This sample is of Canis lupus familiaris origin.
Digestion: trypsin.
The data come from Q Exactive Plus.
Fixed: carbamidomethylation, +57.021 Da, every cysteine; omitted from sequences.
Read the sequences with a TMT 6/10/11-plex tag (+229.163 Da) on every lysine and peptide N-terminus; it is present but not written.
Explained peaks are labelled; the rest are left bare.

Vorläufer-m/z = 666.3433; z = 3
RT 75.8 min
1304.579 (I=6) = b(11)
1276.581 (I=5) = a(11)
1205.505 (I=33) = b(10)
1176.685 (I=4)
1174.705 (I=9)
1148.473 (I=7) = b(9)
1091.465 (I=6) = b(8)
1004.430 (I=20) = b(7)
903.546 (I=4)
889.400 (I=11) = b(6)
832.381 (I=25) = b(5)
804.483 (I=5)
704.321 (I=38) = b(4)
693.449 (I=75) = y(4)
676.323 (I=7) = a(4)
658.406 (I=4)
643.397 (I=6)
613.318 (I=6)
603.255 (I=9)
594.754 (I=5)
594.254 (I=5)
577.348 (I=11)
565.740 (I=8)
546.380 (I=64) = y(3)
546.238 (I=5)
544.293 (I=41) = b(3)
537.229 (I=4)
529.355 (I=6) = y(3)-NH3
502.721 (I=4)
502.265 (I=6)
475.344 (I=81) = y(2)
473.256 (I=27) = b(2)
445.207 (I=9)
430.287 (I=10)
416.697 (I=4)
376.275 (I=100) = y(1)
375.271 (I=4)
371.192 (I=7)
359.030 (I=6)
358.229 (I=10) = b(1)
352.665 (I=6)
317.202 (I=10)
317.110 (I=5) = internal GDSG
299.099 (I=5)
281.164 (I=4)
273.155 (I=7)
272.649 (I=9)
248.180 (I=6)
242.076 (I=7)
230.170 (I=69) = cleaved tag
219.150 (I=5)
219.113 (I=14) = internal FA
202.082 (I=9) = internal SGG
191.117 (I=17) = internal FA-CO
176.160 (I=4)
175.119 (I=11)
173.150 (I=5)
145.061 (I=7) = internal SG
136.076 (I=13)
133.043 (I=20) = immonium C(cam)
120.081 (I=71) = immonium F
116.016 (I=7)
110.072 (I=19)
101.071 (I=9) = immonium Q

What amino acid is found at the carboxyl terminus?
Lysine (K)

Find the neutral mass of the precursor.
1996.008 Da. Working: subtract the proton mass 1.00728 from the m/z, then multiply by 3.

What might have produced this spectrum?
QDACQGDSGGVFAVK
Chance of being right: 0.99

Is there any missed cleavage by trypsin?
Missed sites: 0.